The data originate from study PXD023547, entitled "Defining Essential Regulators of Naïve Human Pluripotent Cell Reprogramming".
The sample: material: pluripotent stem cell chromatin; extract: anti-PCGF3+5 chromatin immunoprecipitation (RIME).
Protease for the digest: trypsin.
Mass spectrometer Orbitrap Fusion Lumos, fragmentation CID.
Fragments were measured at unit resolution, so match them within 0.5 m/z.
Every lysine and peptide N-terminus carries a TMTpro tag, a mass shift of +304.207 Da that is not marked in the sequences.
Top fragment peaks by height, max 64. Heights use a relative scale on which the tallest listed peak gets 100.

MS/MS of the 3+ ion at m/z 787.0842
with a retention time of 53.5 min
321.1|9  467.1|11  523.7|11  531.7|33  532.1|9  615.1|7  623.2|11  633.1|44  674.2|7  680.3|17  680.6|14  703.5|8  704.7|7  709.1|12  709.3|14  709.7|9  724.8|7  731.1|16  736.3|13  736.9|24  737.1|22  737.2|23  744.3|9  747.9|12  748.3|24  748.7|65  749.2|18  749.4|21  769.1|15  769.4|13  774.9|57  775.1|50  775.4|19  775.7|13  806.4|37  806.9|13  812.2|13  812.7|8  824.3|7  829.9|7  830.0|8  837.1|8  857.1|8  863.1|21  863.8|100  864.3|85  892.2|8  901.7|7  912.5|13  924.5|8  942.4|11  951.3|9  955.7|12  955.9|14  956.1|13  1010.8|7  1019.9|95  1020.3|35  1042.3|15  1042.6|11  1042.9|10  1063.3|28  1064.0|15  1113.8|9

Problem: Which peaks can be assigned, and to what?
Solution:
y3 321.1
y6 633.1
y7 748.3
y8 863.1
y12^2 812.7
y14^2 942.4
b3 623.2
b4 736.3
b6 951.3
b9^2 806.4
b10^2 863.8
b11^2 912.5
b12^2 955.9
b13^2 1019.9
b14^2 1064.0
y6-H2O 615.1
y11^2 or b8^2 748.7

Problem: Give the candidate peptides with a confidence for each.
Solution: NGFIQSLKDDPSQSTN
Probability: 0.99
Competing matches: n/a

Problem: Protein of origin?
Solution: Immunoglobulin G-binding protein A (spa, P38507, Staphylococcus aureus), residues 123 to 138.

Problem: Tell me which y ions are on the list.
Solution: y3, y6, y7, y8, y12 and y14.

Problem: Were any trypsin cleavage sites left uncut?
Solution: 1 in total, after K8.

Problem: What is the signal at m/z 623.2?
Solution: m/z 623.2: b3, the first 3 residues (NGF), charge 1+.